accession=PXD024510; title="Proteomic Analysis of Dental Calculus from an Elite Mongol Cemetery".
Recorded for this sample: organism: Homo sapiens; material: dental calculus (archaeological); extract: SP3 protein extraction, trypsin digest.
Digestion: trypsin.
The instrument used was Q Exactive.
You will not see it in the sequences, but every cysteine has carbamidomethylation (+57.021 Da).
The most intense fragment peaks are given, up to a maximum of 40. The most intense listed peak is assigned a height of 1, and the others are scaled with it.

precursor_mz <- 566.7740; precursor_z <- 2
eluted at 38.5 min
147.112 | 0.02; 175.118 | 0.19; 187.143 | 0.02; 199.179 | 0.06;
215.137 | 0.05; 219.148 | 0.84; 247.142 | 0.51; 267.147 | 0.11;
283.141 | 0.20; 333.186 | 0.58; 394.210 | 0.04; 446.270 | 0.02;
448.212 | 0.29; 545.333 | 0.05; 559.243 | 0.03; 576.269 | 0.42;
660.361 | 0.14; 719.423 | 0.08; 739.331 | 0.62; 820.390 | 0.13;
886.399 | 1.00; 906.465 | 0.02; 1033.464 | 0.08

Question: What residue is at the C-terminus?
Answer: Arginine, symbol R.

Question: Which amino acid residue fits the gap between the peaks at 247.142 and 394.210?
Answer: The spacing comes out at 147.068. That corresponds to phenylalanine (F), residue mass 147.068.

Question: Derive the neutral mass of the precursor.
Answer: 1131.533 Da, which is the difference m/z − 1.00728 multiplied by 2.

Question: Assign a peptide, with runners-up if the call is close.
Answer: VFFYQDSAR
Confidence in the match: 99%

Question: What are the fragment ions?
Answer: y1 (175.118), a2 (219.148), b2 (247.142), y3 (333.186), b3 (394.210), y4 (448.212), y5-NH3 (559.243), y5 (576.269), y6 (739.331), y7 (886.399), y8 (1033.464)

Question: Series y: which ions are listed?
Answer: y1, y3, y4, y5, y6, y7 and y8.

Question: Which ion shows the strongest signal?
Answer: That peak, m/z 886.399, is y7: the last 7 residues (FYQDSAR), charge 1+.

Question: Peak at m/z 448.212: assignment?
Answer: The peak at m/z 448.212 is y4: the last 4 residues (DSAR), charge 1+.

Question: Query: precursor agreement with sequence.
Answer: The deviation from the calculated m/z of 566.7747 is -1.3 ppm.